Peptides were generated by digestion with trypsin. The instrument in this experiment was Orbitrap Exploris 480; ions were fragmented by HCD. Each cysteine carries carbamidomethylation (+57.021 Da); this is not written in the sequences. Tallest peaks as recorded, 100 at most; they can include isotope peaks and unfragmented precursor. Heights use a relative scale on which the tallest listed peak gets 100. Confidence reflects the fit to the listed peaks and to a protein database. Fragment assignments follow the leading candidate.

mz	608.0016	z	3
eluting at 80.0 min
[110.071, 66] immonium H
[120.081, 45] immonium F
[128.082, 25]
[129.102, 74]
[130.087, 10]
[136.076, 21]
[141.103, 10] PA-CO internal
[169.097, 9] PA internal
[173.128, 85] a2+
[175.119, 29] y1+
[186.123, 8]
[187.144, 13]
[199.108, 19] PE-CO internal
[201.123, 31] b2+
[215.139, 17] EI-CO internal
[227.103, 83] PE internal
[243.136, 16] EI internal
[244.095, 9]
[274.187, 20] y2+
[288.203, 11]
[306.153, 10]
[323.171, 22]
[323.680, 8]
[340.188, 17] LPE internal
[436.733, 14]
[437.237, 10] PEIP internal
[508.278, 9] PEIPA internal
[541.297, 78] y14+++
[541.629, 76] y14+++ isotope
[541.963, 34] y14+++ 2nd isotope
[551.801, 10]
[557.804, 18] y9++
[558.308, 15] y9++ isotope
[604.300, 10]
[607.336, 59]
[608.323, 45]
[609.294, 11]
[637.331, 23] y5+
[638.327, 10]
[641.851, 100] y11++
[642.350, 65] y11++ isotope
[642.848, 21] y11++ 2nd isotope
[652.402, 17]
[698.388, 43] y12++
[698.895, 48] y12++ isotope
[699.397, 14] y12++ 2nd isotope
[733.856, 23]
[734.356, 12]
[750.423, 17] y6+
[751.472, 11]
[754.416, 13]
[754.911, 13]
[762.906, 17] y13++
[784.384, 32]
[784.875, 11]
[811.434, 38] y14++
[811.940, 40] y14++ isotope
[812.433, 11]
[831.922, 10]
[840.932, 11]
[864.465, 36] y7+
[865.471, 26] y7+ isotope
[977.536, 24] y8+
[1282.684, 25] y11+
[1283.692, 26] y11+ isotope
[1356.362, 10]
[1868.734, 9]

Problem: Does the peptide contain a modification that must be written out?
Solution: No, none.

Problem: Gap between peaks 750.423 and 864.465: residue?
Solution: The residue mass of asparagine (N) is 114.043, which matches the gap of 114.042.

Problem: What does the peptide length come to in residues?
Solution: A total of 16 residues.

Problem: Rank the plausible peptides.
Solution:
1. SLPEIPAHLNIFSEVR [confident, 99%]